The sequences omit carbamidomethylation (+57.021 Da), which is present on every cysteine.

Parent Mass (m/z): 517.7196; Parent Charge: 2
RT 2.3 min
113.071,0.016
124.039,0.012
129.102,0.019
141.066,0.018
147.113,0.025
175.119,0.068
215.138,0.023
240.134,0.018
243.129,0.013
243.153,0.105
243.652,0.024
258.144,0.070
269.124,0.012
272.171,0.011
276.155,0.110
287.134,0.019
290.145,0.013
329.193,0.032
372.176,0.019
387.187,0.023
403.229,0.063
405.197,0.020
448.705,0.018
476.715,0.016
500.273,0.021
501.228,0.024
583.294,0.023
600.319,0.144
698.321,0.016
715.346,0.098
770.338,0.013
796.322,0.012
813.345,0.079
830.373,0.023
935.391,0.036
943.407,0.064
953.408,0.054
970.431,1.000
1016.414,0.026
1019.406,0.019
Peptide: GM[Oxidation]DDDRGPR - 0.99
Modified residues: oxidation on M2; Elemental formula: C38H63N15O17S; Calculated mass: 1033.4247 Da; Mass error: -0.1 ppm; Share of listed intensity explained: 26%; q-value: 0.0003; Stretches of unproven order: G1-M2
Fragment assignments: 175.119 [y1]; 272.171 [y2]; 329.193 [y3]; 243.153 [y4++]; 600.319 [y5]; 715.346 [y6]; 830.373 [y7]; 583.294 [y5-NH3]; 698.321 [y6-NH3]; 813.345 [y7-NH3]; 141.066 [b2-CH4SO]; 796.322 [b8-CH4SO]

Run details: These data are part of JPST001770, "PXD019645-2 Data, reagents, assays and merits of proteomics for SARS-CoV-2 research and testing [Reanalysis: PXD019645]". For digestion, trypsin was used. The data come from Orbitrap Fusion Lumos.